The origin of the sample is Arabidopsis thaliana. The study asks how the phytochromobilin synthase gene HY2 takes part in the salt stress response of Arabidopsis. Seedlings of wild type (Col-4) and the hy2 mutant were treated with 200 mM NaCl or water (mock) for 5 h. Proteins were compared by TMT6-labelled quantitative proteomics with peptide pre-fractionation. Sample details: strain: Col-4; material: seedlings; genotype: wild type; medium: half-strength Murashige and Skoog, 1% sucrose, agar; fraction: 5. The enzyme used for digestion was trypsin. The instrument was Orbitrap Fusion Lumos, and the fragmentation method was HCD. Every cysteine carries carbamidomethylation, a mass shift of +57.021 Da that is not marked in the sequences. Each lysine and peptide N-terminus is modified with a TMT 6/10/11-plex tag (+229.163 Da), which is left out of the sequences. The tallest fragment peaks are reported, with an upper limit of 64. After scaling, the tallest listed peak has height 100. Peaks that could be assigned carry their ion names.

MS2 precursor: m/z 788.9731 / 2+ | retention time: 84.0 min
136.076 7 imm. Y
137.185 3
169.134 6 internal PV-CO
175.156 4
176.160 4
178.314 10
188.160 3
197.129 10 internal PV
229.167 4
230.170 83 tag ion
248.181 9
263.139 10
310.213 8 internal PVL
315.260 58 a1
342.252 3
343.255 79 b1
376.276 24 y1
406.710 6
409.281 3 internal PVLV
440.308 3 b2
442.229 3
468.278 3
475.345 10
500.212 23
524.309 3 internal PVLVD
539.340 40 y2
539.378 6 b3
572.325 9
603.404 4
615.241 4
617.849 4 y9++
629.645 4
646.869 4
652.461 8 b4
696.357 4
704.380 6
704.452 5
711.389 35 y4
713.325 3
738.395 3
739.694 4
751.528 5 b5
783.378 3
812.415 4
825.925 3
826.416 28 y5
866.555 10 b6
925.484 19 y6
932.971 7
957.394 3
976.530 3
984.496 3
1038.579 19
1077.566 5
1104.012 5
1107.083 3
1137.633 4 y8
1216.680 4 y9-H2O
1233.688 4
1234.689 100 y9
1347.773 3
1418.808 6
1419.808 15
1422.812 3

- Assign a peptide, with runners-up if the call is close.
  IPVLVDGDYK
Posterior probability: 0.99

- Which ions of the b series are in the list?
  b1, b2, b3, b4, b5 and b6.

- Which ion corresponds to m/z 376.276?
  m/z 376.276 is assigned as y1, that is, the last residue (K), charge 1+.

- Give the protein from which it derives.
  Glutathione S-transferase F10 (GSTF10, P42761), residues 53 to 62 (not unique: other genes encoding it, 1).

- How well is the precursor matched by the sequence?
  A theoretical m/z of 788.9712 puts the error at +2.4 ppm.